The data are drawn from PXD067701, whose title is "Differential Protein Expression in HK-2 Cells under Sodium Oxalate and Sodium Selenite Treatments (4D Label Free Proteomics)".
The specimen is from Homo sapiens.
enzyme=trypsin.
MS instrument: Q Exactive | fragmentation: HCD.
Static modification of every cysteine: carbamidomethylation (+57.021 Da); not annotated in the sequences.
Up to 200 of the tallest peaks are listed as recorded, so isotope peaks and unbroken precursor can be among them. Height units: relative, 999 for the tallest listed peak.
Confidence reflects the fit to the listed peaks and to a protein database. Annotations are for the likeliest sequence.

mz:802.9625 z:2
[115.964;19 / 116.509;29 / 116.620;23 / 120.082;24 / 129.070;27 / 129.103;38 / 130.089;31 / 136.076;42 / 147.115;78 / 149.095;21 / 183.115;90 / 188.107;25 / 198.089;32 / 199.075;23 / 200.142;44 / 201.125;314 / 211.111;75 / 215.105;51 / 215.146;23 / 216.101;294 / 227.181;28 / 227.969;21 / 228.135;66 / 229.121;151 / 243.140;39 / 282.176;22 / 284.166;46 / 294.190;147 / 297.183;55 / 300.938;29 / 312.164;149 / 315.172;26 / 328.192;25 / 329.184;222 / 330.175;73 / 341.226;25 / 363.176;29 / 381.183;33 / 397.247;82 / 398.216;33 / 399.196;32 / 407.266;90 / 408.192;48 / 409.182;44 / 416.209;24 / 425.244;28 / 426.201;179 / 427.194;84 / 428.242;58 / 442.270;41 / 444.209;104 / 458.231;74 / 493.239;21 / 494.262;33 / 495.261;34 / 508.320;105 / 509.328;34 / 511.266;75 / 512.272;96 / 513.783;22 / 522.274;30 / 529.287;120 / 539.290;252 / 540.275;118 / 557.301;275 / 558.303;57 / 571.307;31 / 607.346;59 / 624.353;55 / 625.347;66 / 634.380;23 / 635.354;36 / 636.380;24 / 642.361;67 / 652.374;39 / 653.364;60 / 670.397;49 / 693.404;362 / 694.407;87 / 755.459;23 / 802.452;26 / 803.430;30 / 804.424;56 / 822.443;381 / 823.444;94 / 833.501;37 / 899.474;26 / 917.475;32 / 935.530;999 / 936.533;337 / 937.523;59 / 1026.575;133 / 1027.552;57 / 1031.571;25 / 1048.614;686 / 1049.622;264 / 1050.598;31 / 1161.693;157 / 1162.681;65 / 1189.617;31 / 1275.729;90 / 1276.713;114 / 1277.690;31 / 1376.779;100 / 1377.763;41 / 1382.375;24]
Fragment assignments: 147.12: y1+, 935.53: y8+, 1048.61: y9+, 1161.69: y10+, 1276.71: y11+, 1377.76: y12+, 228.14: b2+, 329.18: b3+, 444.21: b4+, 557.30: b5+, 129.10: y1-H2O+, 130.09: y1-NH3+, 1031.57: y9-NH3+, 211.11: b2-NH3+, 426.20: b4-H2O+, 539.29: b5-H2O+, 540.28: b5-NH3+, 652.37: b6-H2O+, 653.36: b6-NH3+, 937.52: b9-H2O+, 200.14: a2+, 198.09: int. NT-H2O, 201.13: int. DL-CO, 216.10: int. NT, 229.12: int. DL, 136.08: imm Y, 558.30: b5+ isotope, 936.53: y8+ isotope, 1049.62: y9+ isotope
Best match: INTDLLPTSYQLVK, very likely, 90%
Mods: none
Calculated monoisotopic mass: 1603.8821 Da
Error: +17.6 ppm
Organism: Homo sapiens
Neutral mass: 1603.910 Da
Stretches of unproven order: I1-N2, P7-V13